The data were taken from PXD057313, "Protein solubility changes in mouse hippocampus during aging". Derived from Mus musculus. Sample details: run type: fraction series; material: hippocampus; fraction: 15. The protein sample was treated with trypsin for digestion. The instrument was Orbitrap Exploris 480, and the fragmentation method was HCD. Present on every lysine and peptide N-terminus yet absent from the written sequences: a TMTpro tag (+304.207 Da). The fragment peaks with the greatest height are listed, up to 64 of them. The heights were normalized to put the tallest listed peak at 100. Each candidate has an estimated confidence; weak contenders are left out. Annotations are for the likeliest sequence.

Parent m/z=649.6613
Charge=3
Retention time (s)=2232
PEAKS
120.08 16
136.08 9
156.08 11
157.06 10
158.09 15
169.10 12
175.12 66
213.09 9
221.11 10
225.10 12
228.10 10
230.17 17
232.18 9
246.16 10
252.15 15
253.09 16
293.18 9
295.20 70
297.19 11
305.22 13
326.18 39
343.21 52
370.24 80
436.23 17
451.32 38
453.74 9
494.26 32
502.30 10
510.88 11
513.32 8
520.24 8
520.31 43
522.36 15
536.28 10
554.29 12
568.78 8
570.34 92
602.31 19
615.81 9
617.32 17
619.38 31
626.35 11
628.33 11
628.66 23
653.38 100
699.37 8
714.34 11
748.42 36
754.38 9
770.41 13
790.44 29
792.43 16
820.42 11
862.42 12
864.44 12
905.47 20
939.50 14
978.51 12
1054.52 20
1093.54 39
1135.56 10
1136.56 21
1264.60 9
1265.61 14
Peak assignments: {"y1 +R": 175.12, "y2 +A": 246.16, "y3 +P": 343.21, "y5 +GI": 513.32, "y6 +G": 570.34, "y13(2+)": 714.34, "b3 +GGT": 520.31, "b4 +V": 619.38, "b5 +E": 748.42, "b7 +TE": 978.51, "b8 +D": 1093.54, "b9(2+) +H": 615.81, "y1-NH3": 158.09, "y3-NH3": 326.18, "y7-CH4SO": 653.38, "y8-CH4SO": 790.44, "y9-CH4SO": 905.47, "y11-CH4SO": 1135.56, "y12-CH4SO": 1264.60, "b3-H2O": 502.30, "p-CH4SO(3+)": 628.33, "cleaved tag": 305.22, "p-CH4SO(3+) 13C": 628.66}
Rank 1: GGTVETEDHM(+15.99)GGIPAR (0.99)
Modifications: oxidation on M10; Chemical formula: C74[13C]7H132N22[15N]2O29S; Calculated monoisotopic mass: 1945.9488 Da; Bonds covered: 11 of 15; Protein match: Phosphatidylinositol 4-phosphate 5-kinase type-1 alpha (Pip5k1a, P70182); Location: 359-374; Protein's organism: Mus musculus; Order taken from the database: G1-T3, T6-E7, G12-I13